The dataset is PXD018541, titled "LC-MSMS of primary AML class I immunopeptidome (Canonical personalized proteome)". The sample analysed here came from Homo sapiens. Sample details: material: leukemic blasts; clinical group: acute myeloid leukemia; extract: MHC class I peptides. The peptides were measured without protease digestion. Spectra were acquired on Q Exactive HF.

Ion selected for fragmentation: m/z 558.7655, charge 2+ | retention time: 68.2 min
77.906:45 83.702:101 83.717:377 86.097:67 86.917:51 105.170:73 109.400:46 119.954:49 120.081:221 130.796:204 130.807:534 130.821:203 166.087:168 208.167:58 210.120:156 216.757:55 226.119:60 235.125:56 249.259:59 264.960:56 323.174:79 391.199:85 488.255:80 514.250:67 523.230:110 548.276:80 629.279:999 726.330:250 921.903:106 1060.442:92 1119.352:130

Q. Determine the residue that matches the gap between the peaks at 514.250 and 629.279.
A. Gap of 115.029 observed, consistent with residue mass 115.027 for aspartate (D).

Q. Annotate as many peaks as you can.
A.
166.087: y1 +F
391.199: y3 +PQ
488.255: y4 +P
514.250: b4
629.279: b5 +D
726.330: b6 +P
323.174: PPQ internal
120.081: imm. F

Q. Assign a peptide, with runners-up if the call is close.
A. RGWNDPPQF
Match confidence: very high, 99%

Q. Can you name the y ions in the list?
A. y1, y3 and y4.

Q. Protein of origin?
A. Steroid receptor RNA activator 1 (SRA1, Q9HD15), residues 13 to 21.

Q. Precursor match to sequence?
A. Expected m/z 558.7647; deviation +1.4 ppm.

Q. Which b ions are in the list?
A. b4, b5 and b6.